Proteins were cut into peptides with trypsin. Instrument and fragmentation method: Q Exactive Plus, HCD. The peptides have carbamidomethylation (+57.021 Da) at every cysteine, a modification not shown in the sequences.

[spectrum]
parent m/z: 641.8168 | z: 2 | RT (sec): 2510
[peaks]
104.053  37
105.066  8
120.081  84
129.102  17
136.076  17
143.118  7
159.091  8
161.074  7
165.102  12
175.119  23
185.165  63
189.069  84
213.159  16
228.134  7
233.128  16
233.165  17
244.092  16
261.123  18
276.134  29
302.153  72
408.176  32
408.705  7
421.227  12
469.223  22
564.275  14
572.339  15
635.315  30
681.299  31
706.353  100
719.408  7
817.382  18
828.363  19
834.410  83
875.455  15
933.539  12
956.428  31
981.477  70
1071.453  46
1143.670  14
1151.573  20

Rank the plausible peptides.
MGLFQAARPYE
Match probability: 99%

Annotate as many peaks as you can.
104.053	immonium M
120.081	immonium F
136.076	immonium Y
161.074	a2
189.069	b2
233.128	internal PY-CO
261.123	internal PY
276.134	internal FQ
302.153	b3
408.176	y3
408.705	y7-H2O++
564.275	y4
635.315	y5
706.353	y6
817.382	y7-NH3
834.410	y7
875.455	b8
981.477	y8
1151.573	y10

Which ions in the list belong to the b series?
b2, b3 and b8.